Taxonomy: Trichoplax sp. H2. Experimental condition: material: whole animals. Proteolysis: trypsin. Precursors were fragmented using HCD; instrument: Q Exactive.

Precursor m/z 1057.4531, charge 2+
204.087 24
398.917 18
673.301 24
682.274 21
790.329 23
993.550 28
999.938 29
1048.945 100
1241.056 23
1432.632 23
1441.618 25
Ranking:
#1 DTTFAHGETTKQDC(cam)NTC(cam)K [tentative, 60%]
#2 something unlisted [tentative, 40%]
Observed mass: 2112.892 Da
Explained peaks: b(6) (673.301), y(5) (682.274), y(17) 2+ (999.938), parent-NH3 2+ (1048.945), b(13) (1432.632), y(12) (1441.618)